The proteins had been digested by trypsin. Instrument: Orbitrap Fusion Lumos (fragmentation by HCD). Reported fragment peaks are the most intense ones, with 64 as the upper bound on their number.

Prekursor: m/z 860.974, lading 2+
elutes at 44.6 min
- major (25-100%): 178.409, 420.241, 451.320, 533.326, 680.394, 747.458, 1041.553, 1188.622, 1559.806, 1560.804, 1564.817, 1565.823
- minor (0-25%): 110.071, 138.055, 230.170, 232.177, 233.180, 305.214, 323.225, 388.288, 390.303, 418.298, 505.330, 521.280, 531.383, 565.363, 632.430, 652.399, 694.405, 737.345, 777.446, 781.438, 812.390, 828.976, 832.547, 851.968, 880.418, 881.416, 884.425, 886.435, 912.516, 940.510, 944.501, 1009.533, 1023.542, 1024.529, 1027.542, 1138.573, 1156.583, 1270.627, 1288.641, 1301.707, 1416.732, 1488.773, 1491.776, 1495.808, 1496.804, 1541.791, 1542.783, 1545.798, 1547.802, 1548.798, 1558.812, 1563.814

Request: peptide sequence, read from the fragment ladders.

A neutral mass of 1719.933 Da follows from the precursor at m/z 860.974 with charge 2+.

y series, reading in from the C-terminus, initial value water plus a proton (19.018):
y1 451.320: +432.302 = K(+304.21)
y2 565.363: +114.043 = N
y3 694.405: +129.042 = E
y4 781.438: +87.033 = S
y5 944.501: +163.063 = Y
y6 1041.553: +97.052 = P
y7 1188.622: +147.069 = F
y8 1301.707: +113.085 = L/I
Beyond the last y ion, up to the whole peptide (MH+): 419.23 = D with the terminal +304.21

b ions, from the N-terminus, starting at a proton (1.007):
b1 420.241: +419.234 = D with the terminal +304.21
b2 533.326: +113.085 = L/I
b3 680.394: +147.068 = F
b4 777.446: +97.052 = P
b5 940.510: +163.064 = Y
b6 1027.542: +87.032 = S
b7 1156.583: +129.041 = E
b8 1270.627: +114.044 = N
From: last b ion; to: whole peptide (MH+ - H2O); difference: 432.30 = K(+304.21)

We match the spectrum to (tmtpro)-DIFPYSENK(tmtpro), calculated mass 1719.933 Da. The ladders do not distinguish L from I.

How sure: 99%
Fragment ions: 1041.55 is y6+, 420.24 is b1+, 680.39 is b3+, 533.33 is b2+, 1188.62 is y7+, 451.32 is y1+, 781.44 is y4+, 565.36 is y2+, 305.21 is whole tag, 652.40 is a3+, 940.51 is b5+, 1301.71 is y8+, 694.41 is y3+, 505.33 is a2+, 1156.58 is b7+, 1270.63 is b8+, 944.50 is y5+, 1027.54 is b6+, 851.97 is p-H2O++, 1023.54 is y6-H2O+, 1024.53 is y6-NH3+, 912.52 is a5+, 777.45 is b4+, 1138.57 is b7-H2O+, 521.28 is y6++, 1009.53 is b6-H2O+